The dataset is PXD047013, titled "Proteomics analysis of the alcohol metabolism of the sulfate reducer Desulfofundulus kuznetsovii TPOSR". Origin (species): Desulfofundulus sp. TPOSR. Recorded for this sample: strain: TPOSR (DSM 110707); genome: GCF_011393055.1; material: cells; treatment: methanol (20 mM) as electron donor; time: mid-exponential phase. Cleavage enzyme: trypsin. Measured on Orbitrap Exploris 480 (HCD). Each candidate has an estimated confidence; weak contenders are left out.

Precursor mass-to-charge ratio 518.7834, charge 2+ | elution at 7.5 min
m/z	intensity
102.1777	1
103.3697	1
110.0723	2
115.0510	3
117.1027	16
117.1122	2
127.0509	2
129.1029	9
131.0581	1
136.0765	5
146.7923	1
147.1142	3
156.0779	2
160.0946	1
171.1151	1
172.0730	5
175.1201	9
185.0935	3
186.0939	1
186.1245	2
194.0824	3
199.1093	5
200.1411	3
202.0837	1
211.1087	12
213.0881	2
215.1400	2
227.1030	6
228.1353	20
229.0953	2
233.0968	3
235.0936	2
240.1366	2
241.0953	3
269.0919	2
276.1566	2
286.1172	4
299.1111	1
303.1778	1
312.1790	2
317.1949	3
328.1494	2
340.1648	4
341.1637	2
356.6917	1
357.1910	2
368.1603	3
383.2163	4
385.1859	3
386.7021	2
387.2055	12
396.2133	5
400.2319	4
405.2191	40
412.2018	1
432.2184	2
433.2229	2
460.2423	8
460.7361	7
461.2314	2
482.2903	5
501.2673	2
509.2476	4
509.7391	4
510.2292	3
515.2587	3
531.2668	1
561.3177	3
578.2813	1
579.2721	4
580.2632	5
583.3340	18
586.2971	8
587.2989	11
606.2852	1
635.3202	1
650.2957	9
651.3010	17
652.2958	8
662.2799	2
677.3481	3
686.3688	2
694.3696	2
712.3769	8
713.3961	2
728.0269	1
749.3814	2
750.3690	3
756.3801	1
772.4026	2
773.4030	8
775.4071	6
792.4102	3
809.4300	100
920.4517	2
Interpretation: VQPETVAHR (near certain)
PTMs: none
Elemental formula: C44H73N15O14
Calculated mass: 1035.5461 Da
Matched intensity: 52%
Backbone bonds with an ion: 7 of 8
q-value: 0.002
Precursor neutral mass: 1035.552 Da
Labelled peaks: 175.1201 -> y1+, 312.1790 -> y2+, 383.2163 -> y3+, 482.2903 -> y4+, 583.3340 -> y5+, 712.3769 -> y6+, 356.6917 -> y6++, 809.4300 -> y7+, 405.2191 -> y7++, 228.1353 -> b2+, 694.3696 -> y6-H2O+, 792.4102 -> y7-NH3+, 396.2133 -> y7-H2O++, 460.2423 -> y8-H2O++, 460.7361 -> y8-NH3++, 211.1087 -> b2-NH3+, 200.1411 -> a2+, 171.1151 -> int VA, 199.1093 -> int PE-CO, 227.1030 -> int PE, 328.1494 -> int PET, 635.3202 -> int PETVAH, 110.0723 -> immonium H